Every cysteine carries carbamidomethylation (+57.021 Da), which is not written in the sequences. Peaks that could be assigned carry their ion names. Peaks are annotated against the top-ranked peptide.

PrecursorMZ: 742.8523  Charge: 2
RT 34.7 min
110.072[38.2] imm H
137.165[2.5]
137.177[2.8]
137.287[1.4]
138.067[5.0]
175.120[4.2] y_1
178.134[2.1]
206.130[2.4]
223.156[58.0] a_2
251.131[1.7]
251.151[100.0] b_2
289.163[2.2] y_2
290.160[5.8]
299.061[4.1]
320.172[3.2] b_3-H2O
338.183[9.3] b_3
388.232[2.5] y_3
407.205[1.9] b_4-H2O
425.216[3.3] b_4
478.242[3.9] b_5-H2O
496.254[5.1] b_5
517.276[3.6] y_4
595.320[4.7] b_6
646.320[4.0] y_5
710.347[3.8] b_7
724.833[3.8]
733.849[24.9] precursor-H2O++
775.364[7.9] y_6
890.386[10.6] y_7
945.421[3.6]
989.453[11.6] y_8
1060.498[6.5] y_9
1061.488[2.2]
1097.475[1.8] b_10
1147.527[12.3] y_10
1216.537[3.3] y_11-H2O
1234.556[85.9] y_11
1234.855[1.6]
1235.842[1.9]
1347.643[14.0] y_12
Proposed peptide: HLSSAVDEEEVNR
Confidence: 0.99
Modified residues: none
Formula: C60H97N19O25
Theoretical neutral mass: 1483.6903 Da
Precursor mass error: -0.2 ppm
Cleavages seen: 12 of 12
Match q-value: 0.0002
Protein match: Ucr-1 (WBGene00111182, A0A2A6CQV5)
Location: 350-362
Organism: Pristionchus pacificus

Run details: The study's record names Caenorhabditis briggsae and Pristionchus pacificus. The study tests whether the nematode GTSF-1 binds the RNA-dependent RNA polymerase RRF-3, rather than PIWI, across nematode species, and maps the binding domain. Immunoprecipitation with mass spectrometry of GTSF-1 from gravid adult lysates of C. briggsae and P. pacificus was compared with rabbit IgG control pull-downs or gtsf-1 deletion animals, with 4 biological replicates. Recorded for this sample: material: whole animals (gravid adults); genotype: wild type; treatment: IgG control (rabbit IgG); time: adult; extract: immunoprecipitation. Digest: trypsin. Spectra from Q Exactive Plus, fragmentation method HCD.